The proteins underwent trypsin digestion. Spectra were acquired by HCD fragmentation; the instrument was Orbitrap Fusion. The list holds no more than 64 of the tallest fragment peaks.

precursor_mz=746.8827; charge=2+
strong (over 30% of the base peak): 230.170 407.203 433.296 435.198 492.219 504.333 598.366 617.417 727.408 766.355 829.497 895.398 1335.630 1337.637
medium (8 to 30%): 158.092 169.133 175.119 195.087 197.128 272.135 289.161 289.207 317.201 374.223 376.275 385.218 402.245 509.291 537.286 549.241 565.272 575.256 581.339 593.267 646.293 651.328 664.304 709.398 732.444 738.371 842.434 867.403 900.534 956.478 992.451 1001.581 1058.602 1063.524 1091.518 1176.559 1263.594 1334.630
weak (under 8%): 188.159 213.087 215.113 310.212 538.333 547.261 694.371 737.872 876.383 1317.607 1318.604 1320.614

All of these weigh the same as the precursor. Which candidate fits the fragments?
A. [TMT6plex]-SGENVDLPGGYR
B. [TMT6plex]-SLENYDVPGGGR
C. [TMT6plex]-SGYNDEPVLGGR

Chosen: C ([TMT6plex]-SGYNDEPVLGGR).

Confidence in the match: 0.99
Fragment annotation:
| m/z | ion |
|---|---|
| 158.092 | y1-NH3 |
| 169.133 | int(PV-CO) |
| 175.119 | y1 |
| 197.128 | int(PV) |
| 215.113 | y2-NH3 |
| 230.170 | intact tag |
| 272.135 | y3-NH3 |
| 289.161 | y3 |
| 289.207 | a1 |
| 310.212 | int(PVL) |
| 317.201 | b1 |
| 374.223 | b2 |
| 385.218 | y4-NH3 |
| 402.245 | y4 |
| 509.291 | a3 |
| 537.286 | b3 |
| 581.339 | y6-NH3 |
| 598.366 | y6 |
| 651.328 | b4 |
| 709.398 | y7-H2O |
| 727.408 | y7 |
| 737.872 | prec-H2O++ |
| 738.371 | prec-NH3++ |
| 766.355 | b5 |
| 842.434 | y8 |
| 867.403 | a6 |
| 895.398 | b6 |
| 956.478 | y9 |
| 992.451 | b7 |
| 1063.524 | a8 |
| 1091.518 | b8 |
| 1176.559 | y11 |